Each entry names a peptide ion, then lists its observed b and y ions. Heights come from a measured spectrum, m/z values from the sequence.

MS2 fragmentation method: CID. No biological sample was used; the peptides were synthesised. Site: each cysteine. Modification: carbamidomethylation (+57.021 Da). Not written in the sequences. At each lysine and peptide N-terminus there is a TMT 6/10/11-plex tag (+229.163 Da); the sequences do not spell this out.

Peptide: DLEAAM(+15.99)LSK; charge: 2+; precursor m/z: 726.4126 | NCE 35
345.197	49	b(1)
376.276	30	y(1)
458.281	29	b(2)
463.308	48	y(2)
576.392	41	y(3)
587.324	100	b(3)
658.361	81	b(4)
729.398	39	b(5)
794.464	20	y(5)
865.501	40	y(6)
876.433	21	b(6)
989.518	21	b(7)
994.544	21	y(7)
1076.550	13	b(8)
1107.628	19	y(8)

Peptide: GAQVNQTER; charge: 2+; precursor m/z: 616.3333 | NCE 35
175.119	13	y(1)
287.192	23	b(1)
304.162	7	y(2)
358.229	23	b(2)
405.209	13	y(3)
473.241	6	y(8)²⁺
486.287	73	b(3)
533.268	11	y(4)
585.356	94	b(4)
647.311	23	y(5)
699.399	43	b(5)
746.379	25	y(6)
827.457	50	b(6)
874.438	24	y(7)
928.505	30	b(7)
945.475	25	y(8)
1057.548	100	b(8)

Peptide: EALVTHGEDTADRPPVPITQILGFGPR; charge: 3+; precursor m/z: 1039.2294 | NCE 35
359.213	6	b(1)
430.250	9	b(2)
533.283	2	y(5)
543.334	14	b(3)
591.304	2	b(9)²⁺
641.827	1	b(10)²⁺
642.402	16	b(4)
646.367	2	y(6)
734.859	2	b(12)²⁺
743.450	13	b(5)
746.438	10	y(14)²⁺
759.451	1	y(7)
812.910	19	b(13)²⁺
824.488	100	y(15)²⁺
861.436	1	b(14)²⁺
880.509	7	b(6)
882.002	4	y(16)²⁺
909.963	1	b(15)²⁺
917.520	3	y(17)²⁺
937.530	3	b(7)
959.497	10	b(16)²⁺
968.044	79	y(18)²⁺
988.557	3	y(9)
1008.023	8	b(17)²⁺
1025.558	10	y(19)²⁺
1064.565	3	b(18)²⁺
1066.573	5	b(8)
1090.079	1	y(20)²⁺
1101.641	2	y(10)
1115.089	2	b(19)²⁺
1118.590	19	y(21)²⁺
1179.119	4	b(20)²⁺
1181.600	21	b(9)
1187.119	19	y(22)²⁺
1198.694	15	y(11)
1235.661	3	b(21)²⁺
1237.643	26	y(23)²⁺
1287.177	21	y(24)²⁺
1292.203	5	b(22)²⁺
1320.713	3	b(23)²⁺
1343.719	11	y(25)²⁺
1353.685	2	b(11)
1379.238	17	y(26)²⁺
1394.815	4	y(13)
1422.758	3	b(25)²⁺
1468.712	24	b(12)
1471.285	6	b(26)²⁺
1491.868	26	y(14)
1647.969	4	y(15)
1935.081	1	y(18)

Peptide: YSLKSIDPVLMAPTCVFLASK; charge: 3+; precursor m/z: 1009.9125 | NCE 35
376.276	8	y(1)
463.308	6	y(2)
475.807	2	b(4)²⁺
519.323	3	b(5)²⁺
527.302	1	y(7)²⁺
534.345	8	y(3)
575.865	3	b(6)²⁺
577.826	2	y(8)²⁺
626.352	5	y(9)²⁺
633.379	100	b(7)²⁺
647.429	7	y(4)
661.871	3	y(10)²⁺
681.905	3	b(8)²⁺
727.391	2	y(11)²⁺
731.440	13	b(9)²⁺
783.933	2	y(12)²⁺
787.982	21	b(10)²⁺
794.497	12	y(5)
833.467	1	y(13)²⁺
853.502	28	b(11)²⁺
881.993	4	y(14)²⁺
889.020	39	b(12)²⁺
893.566	4	y(6)
937.547	2	b(13)²⁺
939.507	3	y(15)²⁺
950.608	4	b(4)
988.071	16	b(14)²⁺
996.049	2	y(16)²⁺
1053.596	3	y(7)
1068.086	3	b(15)²⁺
1117.620	4	b(16)²⁺
1150.724	3	b(6)
1154.644	4	y(8)
1191.154	8	b(17)²⁺
1218.194	1	y(18)²⁺
1247.696	12	b(18)²⁺
1251.697	40	y(9)
1265.751	8	b(7)
1274.736	1	y(19)²⁺
1283.215	10	b(19)²⁺
1318.252	3	y(20)²⁺
1322.734	14	y(10)
1326.731	6	b(20)²⁺
1362.803	1	b(8)
1453.774	5	y(11)
1461.872	1	b(9)
1566.859	2	y(12)
1574.956	1	b(10)
1705.996	3	b(11)
1762.980	13	y(14)
1777.033	6	b(12)

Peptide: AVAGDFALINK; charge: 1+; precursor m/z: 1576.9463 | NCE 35
471.313	3	b(3)
490.319	16	y(2)
528.334	4	b(4)
603.403	15	y(3)
643.361	64	b(5)
716.487	19	y(4)
787.524	11	y(5)
790.430	30	b(6)
861.467	74	b(7)
934.592	87	y(6)
974.551	100	b(8)
1049.619	9	y(7)
1087.635	79	b(9)
1106.641	26	y(8)
1177.678	29	y(9)
1201.678	40	b(10)
1276.746	25	y(10)

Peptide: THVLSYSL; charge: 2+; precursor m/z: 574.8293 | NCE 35
219.134	9	y(2)
340.718	30	b(4)²⁺
382.197	8	y(3)
384.234	30	b(5)²⁺
465.766	22	b(6)²⁺
468.277	12	b(2)
469.229	10	y(4)
509.282	100	b(7)²⁺
567.345	20	b(3)
582.313	2	y(5)
680.429	44	b(4)
681.382	15	y(6)
767.461	25	b(5)
930.525	11	b(6)
1017.557	1	b(7)

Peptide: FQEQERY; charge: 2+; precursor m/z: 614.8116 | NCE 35
182.081	3	y(1)
338.182	23	y(2)
377.239	20	b(1)
467.225	7	y(3)
505.297	47	b(2)
524.275	100	b(6)²⁺
595.283	53	y(4)
634.340	43	b(3)
724.326	17	y(5)
762.398	27	b(4)
852.385	13	y(6)
891.441	50	b(5)

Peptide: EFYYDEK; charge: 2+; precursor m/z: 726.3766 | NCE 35
359.213	20	b(1)
376.276	14	y(1)
505.318	83	y(2)
506.281	24	b(2)
620.345	12	y(3)
669.345	15	b(3)
783.409	19	y(4)
832.408	11	b(4)
946.472	24	y(5)
947.435	100	b(5)
1076.477	12	b(6)
1093.540	29	y(6)

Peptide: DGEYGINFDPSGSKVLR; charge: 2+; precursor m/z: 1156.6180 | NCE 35
345.197	1	b(1)
531.261	4	b(3)
536.837	3	y(8)²⁺
694.325	3	b(4)
751.346	4	b(5)
864.430	5	b(6)
888.583	1	y(6)
891.491	2	y(14)²⁺
975.615	1	y(7)
978.473	4	b(7)
984.523	21	y(16)²⁺
1013.020	2	b(15)²⁺
1069.562	1	b(16)²⁺
1072.668	100	y(8)
1125.541	4	b(8)
1187.695	3	y(9)
1240.568	77	b(9)
1334.763	2	y(10)
1448.806	4	y(11)
1618.911	2	y(13)
1781.975	1	y(14)
1968.039	2	y(16)